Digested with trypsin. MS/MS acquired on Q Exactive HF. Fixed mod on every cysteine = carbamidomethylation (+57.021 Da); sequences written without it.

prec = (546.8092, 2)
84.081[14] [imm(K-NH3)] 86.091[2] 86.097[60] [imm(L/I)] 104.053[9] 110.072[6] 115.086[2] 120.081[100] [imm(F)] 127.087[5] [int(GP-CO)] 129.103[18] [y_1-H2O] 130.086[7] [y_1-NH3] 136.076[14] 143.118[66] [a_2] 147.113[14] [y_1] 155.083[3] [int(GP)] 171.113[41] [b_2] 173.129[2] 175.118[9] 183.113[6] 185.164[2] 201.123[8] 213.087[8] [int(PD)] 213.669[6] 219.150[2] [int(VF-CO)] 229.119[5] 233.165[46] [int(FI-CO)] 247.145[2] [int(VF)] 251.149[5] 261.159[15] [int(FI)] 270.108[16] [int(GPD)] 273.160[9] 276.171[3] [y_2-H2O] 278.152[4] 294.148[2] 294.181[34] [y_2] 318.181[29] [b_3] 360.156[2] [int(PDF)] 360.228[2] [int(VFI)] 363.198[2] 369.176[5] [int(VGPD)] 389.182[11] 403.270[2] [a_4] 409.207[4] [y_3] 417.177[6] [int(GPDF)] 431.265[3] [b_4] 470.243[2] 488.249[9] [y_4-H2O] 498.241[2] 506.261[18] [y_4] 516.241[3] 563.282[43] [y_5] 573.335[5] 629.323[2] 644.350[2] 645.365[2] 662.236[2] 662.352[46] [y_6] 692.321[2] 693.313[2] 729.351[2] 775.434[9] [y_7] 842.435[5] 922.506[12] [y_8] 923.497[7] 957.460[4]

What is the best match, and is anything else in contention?
AVFIVGPDFK
Chance of being right: 99%

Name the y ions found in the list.
y1, y2, y3, y4, y5, y6, y7 and y8.

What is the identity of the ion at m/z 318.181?
Assignment for m/z 318.181: b_3, i.e. the first 3 residues (AVF), charge 1+.

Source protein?
Thioredoxin domain-containing protein (DPMN_148507, A0A9D4F9Z3), residues 134 to 143.

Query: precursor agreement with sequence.
From the calculated m/z, 546.8080, an error of +2.1 ppm follows.